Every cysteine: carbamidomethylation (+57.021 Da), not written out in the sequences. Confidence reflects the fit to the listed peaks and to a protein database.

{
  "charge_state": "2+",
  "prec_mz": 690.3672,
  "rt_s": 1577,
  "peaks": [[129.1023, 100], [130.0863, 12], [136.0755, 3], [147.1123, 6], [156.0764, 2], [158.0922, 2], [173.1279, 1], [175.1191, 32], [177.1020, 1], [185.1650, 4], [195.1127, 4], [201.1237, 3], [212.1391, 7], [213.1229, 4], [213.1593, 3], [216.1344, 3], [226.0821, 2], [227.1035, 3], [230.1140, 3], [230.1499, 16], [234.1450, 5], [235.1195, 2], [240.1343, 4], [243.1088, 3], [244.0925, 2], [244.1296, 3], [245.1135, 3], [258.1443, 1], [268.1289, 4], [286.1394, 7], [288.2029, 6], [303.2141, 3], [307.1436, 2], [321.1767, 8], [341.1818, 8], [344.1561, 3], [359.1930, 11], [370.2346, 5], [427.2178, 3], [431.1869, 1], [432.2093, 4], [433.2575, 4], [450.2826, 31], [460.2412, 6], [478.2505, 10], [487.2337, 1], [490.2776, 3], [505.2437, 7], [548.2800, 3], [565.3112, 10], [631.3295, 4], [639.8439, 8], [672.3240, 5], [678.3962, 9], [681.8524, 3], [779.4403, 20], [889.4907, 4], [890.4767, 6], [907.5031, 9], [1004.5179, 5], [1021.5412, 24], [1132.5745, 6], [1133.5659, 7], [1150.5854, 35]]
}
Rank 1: TKENQTIDFKR
Probability correct: 99%
Formula: C59H98N18O20
Calculated monoisotopic mass: 1378.7205 Da
Precursor error: -0.5 ppm
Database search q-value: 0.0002
Protein: lipoate--protein ligase (TDE_2647, Q73JC8)
Residues: 91-101
Observed mass: 1378.720 Da
Ions assigned: 175.1191 y_1; 303.2141 y_2; 450.2826 y_3; 565.3112 y_4; 678.3962 y_5; 779.4403 y_6; 907.5031 y_7; 1021.5412 y_8; 1150.5854 y_9; 639.8439 y_10++; 230.1499 b_2; 359.1930 b_3; 158.0922 y_1-NH3; 433.2575 y_3-NH3; 548.2800 y_4-NH3; 889.4907 y_7-H2O; 890.4767 y_7-NH3; 1004.5179 y_8-NH3; 1132.5745 y_9-H2O; 1133.5659 y_9-NH3; 631.3295 y_10-NH3++; 212.1391 b_2-H2O; 213.1229 b_2-NH3; 341.1818 b_3-H2O; 681.8524 p-NH3++; 226.0821 EN-H2O internal; 230.1140 QT internal; 240.1343 KE-H2O internal; 243.1088 NQ internal; 244.0925 EN internal; 258.1443 KE internal; 344.1561 NQT internal

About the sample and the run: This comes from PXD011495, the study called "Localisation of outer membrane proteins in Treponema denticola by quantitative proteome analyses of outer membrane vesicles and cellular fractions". The sample originates from Treponema denticola ATCC 35405. Sample details: strain: ATCC 35405. Proteins were proteolysed with trypsin. Spectra were acquired on Q Exactive.